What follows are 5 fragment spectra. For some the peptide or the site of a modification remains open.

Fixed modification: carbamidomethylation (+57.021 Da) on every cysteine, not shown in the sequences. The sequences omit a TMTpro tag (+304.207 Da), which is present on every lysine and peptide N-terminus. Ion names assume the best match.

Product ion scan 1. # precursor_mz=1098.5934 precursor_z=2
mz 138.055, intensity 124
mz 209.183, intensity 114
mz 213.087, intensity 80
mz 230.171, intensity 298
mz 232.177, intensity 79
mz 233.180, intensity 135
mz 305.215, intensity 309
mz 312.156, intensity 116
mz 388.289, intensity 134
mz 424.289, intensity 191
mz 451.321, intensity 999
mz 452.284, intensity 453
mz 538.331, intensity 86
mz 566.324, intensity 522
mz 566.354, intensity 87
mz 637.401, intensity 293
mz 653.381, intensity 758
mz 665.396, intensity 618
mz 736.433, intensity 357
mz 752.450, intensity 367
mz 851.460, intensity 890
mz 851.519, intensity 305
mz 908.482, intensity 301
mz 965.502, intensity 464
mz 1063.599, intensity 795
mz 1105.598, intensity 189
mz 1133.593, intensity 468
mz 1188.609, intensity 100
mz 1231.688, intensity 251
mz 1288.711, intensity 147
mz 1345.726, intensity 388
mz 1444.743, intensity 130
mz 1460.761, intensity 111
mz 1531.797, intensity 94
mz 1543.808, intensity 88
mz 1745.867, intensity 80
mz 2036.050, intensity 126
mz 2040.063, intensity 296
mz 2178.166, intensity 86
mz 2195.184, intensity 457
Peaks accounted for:
int PD	213.087
intact tag	305.215
int PDV	312.156
a1	424.289
y1	451.321
b1	452.284
a2	538.331
b2	566.324
y2	566.354
a3	637.401
y3	653.381
b3	665.396
b4	736.433
y4	752.450
y5	851.519
y7	1063.599
y9	1231.688
y10	1288.711
y11	1345.726
Possible peptides:
#1 FNVANGGPAPDVVSDK as its M+1 isotope | very likely

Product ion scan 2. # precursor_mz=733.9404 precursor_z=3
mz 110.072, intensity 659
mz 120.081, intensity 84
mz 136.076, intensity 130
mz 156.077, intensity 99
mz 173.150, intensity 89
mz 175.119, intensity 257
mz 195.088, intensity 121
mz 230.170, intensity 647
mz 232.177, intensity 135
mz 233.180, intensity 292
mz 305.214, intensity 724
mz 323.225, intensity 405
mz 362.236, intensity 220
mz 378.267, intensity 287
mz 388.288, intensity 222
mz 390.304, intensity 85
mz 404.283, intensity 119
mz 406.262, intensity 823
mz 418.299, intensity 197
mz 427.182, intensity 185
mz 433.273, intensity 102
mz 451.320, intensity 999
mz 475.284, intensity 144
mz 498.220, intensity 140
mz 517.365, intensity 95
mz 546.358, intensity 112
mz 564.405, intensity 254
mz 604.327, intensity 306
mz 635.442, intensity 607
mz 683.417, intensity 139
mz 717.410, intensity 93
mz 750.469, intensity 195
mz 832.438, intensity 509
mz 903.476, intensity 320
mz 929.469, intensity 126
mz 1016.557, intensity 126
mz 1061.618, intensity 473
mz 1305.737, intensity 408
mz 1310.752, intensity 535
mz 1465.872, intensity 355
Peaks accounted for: none
Possible peptides: unknown

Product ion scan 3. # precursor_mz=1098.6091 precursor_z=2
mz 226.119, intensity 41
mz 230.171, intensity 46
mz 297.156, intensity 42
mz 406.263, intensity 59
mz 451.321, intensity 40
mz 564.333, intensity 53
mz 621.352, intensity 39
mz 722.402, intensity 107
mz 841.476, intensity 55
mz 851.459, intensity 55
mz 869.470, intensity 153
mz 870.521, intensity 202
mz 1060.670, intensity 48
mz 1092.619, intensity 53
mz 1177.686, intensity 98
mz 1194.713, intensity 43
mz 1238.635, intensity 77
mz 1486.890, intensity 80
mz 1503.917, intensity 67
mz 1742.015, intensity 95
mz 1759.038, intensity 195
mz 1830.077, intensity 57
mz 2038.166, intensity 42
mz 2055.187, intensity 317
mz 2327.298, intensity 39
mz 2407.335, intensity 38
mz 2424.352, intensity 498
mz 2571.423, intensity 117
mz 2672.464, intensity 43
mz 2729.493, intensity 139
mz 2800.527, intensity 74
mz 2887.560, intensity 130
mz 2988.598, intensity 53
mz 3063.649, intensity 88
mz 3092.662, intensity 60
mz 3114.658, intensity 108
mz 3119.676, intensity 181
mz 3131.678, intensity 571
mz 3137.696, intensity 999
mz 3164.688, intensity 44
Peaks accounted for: none
Possible peptides: unassigned

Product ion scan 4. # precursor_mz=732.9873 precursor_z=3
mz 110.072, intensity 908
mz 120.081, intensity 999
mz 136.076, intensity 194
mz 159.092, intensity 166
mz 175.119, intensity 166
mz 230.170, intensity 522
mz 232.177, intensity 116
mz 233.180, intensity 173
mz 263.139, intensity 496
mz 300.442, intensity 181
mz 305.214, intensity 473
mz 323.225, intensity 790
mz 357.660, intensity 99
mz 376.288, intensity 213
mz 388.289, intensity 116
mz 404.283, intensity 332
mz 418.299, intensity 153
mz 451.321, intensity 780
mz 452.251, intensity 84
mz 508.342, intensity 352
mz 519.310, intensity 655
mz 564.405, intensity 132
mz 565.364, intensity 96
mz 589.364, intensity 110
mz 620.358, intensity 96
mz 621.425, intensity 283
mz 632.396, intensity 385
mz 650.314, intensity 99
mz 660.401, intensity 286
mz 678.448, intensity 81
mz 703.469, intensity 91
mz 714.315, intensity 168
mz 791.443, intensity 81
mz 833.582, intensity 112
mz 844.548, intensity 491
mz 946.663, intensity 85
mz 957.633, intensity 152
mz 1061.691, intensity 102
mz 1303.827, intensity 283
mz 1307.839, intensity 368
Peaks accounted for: none
Possible peptides: none found

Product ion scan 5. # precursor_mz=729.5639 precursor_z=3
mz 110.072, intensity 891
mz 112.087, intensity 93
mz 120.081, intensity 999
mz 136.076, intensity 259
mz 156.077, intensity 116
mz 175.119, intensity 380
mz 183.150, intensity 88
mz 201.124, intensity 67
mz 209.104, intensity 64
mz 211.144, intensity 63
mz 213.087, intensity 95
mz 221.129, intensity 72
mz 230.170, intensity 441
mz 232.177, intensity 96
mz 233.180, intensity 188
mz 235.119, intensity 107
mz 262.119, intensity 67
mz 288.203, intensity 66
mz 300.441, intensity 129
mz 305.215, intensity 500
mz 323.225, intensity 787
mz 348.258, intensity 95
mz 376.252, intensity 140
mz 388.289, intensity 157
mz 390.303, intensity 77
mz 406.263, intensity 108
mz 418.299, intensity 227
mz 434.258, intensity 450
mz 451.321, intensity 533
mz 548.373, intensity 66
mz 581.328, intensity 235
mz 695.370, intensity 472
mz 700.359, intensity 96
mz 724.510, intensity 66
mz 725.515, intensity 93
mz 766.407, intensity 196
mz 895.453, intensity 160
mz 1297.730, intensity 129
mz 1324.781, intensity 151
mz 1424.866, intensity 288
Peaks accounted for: none
Possible peptides: no peptide assigned

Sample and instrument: Sample origin: Homo sapiens. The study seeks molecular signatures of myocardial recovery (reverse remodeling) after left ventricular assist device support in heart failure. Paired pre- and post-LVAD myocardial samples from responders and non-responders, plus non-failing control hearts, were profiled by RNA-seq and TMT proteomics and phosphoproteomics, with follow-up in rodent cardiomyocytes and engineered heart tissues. Heart tissue reduced/alkylated (TCEP, chloroacetamide), SP3 Lys-C/trypsin digestion, TiO2 then Fe-NTA phosphopeptide enrichment, TMTpro labelling, high-pH reversed-phase fractionation into 12 fractions, nanoLC C18 on Q Exactive HF-X, DDA top15 HCD. The proteins were cleaved with trypsin. Spectra from Q Exactive HF-X. Fragments with a clear isotope pattern were recalculated as singly charged ions.